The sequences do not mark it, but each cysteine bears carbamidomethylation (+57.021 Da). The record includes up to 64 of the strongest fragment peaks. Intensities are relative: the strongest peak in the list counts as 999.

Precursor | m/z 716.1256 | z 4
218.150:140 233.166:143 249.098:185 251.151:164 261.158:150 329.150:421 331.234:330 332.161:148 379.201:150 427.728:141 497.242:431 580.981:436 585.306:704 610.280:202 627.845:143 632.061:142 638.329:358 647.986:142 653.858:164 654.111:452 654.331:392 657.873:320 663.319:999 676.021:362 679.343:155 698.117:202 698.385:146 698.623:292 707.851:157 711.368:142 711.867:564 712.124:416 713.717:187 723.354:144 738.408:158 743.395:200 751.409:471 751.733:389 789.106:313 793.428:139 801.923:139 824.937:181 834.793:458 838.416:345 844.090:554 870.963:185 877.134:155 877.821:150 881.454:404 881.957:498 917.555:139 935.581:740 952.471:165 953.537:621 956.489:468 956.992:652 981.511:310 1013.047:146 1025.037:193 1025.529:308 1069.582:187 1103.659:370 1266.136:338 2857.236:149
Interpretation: ACQHLILIGDHQQLRPSAN[Deamidated]VYDLAK
Confidence: low
Lower-ranked matches: ACQHLILIGDHQQLRPSANVYDLAK isolated at M+1 [very low]; ACQHLILIGDHQQ[Deamidated]LRPSANVYDLAK [very low]; ACQHLILIGDHQ[Deamidated]QLRPSANVYDLAK [very low]
Precursor neutral mass: 2860.473 Da
Identified fragments for the leading candidate: 218.150 is y2; 331.234 is y3; 981.511 is y9; 738.408 is y13^2; 870.963 is y15^2; 580.981 is y15^3; 956.992 is y17^2; 638.329 is y17^3; 676.021 is y18^3; 713.717 is y19^3; 751.409 is y20^3; 789.106 is y21^3; 834.793 is y22^3; 249.098 is b4^2; 610.280 is b5; 723.354 is b6; 751.733 is b20^3; 1266.136 is b22^2; 793.428 is y14-H2O^2; 711.867 is precursor-NH3^4; 712.124 is precursor-NH3^4 iso1

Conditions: Source organism: Homo sapiens. Sample conditions: run type: fraction series; strain: MHCC97H; material: cells; health: hepatocellular carcinoma; method: Q Exactive, data-dependent LC-MS/MS; fraction: fraction 12. MS2 fragmentation method: HCD.